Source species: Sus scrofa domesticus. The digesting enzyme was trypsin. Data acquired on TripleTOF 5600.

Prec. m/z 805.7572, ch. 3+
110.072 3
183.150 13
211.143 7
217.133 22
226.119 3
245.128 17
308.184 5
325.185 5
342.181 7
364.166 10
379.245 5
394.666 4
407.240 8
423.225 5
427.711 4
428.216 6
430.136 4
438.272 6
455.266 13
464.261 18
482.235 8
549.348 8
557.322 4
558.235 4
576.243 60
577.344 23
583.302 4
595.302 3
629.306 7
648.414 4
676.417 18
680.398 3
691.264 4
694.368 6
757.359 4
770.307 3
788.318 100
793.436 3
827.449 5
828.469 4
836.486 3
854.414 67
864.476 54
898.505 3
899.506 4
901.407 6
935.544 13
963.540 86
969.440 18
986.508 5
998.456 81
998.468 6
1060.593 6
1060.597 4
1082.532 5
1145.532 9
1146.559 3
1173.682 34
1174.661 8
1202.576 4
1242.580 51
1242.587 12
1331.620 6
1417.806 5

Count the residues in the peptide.
The peptide is 23 residues long.

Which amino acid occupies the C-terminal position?
That is lysine (K).

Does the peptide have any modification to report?
Yes, carbamidomethylation on C22.

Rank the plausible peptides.
  AVVHGIVMGVPIPFPIPDPDGC[+57.0215]K 99%

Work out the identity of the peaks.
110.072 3 immonium H
183.150 13 int(PI-CO)
211.143 7 int(PI)
217.133 22 int(PF-CO)
226.119 3 ?
245.128 17 int(PF)
308.184 5 ?
325.185 5 ?
342.181 7 int(PFP)
364.166 10 y(3)
379.245 5 a(4)
394.666 4 y(7)++
407.240 8 b(4)
423.225 5 int(PIPD)
427.711 4 ?
428.216 6 ?
430.136 4 int(PDGC[+57.0215])
438.272 6 ?
455.266 13 int(PIPF)
464.261 18 b(5)
482.235 8 ?
549.348 8 a(6)
557.322 4 ?
558.235 4 y(5)-H2O
576.243 60 y(5)
577.344 23 b(6)
583.302 4 ?
595.302 3 ?
629.306 7 ?
648.414 4 a(7)
676.417 18 b(7)
680.398 3 ?
691.264 4 y(6)
694.368 6 ?
757.359 4 ?
770.307 3 y(7)-H2O
788.318 100 y(7)
793.436 3 ?
827.449 5 ?
828.469 4 ?
836.486 3 a(9)
854.414 67 ?
864.476 54 b(9)
898.505 3 ?
899.506 4 ?
901.407 6 y(8)
935.544 13 a(10)
963.540 86 b(10)
969.440 18 ?
986.508 5 ?
998.456 81 y(9)
998.468 6 ?
1060.593 6 ?
1060.597 4 b(11)
1082.532 5 ?
1145.532 9 y(10)
1146.559 3 ?
1173.682 34 b(12)
1174.661 8 ?
1202.576 4 ?
1242.580 51 y(11)
1242.587 12 ?
1331.620 6 ?
1417.806 5 b(14)

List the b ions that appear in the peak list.
b4, b5, b6, b7, b9, b10, b11, b12 and b14.

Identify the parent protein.
NPC intracellular cholesterol transporter 2 (NPC2, O97763), residues 72 to 94 (shared; other genes: 1).

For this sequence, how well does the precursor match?
Calculated m/z 805.7570 implies an error of +0.3 ppm.